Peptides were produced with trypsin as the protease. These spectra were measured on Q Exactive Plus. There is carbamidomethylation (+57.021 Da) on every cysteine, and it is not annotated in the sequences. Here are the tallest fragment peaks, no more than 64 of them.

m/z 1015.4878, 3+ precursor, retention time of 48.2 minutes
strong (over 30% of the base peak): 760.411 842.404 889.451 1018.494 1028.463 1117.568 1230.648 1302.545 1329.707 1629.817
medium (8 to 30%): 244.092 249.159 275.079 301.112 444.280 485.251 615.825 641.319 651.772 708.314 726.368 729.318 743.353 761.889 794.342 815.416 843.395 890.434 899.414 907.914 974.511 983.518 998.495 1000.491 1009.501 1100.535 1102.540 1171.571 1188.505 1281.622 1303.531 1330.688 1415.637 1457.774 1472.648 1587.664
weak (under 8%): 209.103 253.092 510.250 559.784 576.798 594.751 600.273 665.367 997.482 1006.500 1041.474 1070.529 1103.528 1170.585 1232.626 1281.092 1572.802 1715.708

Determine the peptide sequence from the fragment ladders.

For precursor m/z 1015.4878 and charge 3+: neutral mass 3043.442 Da.

In the y series, reading runs from the C-terminus and begins at water plus a proton (19.018):
y ion 444.280: +425.262 = a gap, left open
y ion 760.411: +316.131 = a mass that would fit C(+57.02) + R
y ion 889.451: +129.040 = E
y ion 1018.494: +129.043 = E
y ion 1117.568: +99.074 = V
y ion 1230.648: +113.080 = L/I
y ion 1329.707: +99.059 = V
y ion 1457.774: +128.067 = Q
y ion 1572.802: +115.028 = D
y ion 1629.817: +57.015 = G
Subtract the last y ion from the whole peptide (MH+): 1414.63 = a gap, left open

b ladder, starting at 1.007 for a proton, read from the N-terminus:
b ion 485.251: +484.244 = a gap, left open
b ion 600.273: +115.022 = D
b ion 729.318: +129.045 = E
b ion 842.404: +113.086 = L/I
b ion 899.414: +57.010 = G
b ion 1028.463: +129.049 = E
b ion 1188.505: +160.042 = C(+57.02)
b ion 1302.545: +114.040 = N
b ion 1415.637: +113.092 = L/I
b ion 1472.648: +57.011 = G
b ion 1587.664: +115.016 = D
b ion 1715.708: +128.044 = Q

These steps get as far as [484.244]DELGECNLGDQVLVEE[316.131][425.262], leaving the gaps open. L = Leu or Ile.

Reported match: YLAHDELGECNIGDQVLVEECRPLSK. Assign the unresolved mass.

The gap of 484.244 is YLAH, calculated 484.243.
The gap of 316.131 is C[Carbamidomethyl]R, calculated 316.132.
The gap of 425.262 is PLSK, calculated 425.264.
Whole peptide: calculated 3043.438 Da, measured 3043.442.

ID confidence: almost certain
What each peak is: {"209.10": "int. AH", "244.09": "int. DQ", "249.16": "a2", "253.09": "int. HD", "275.08": "int. CN", "301.11": "int. GDQ", "444.28": "y4", "485.25": "b4", "594.75": "b10(2+)", "600.27": "b5", "615.83": "y10(2+)", "651.77": "b11(2+)", "665.37": "y11(2+)", "708.31": "b12(2+)", "729.32": "b6", "760.41": "y6", "794.34": "b14(2+)", "815.42": "y14(2+)", "842.40": "b7", "889.45": "y7", "899.41": "b8", "907.91": "b16(2+)", "1000.49": "y8-H2O", "1018.49": "y8", "1028.46": "b9", "1100.54": "y9-NH3", "1117.57": "y9", "1188.51": "b10", "1230.65": "y10", "1302.55": "b11", "1329.71": "y11", "1415.64": "b12", "1457.77": "y12", "1472.65": "b13", "1572.80": "y13", "1587.66": "b14", "1629.82": "y14", "1715.71": "b15"}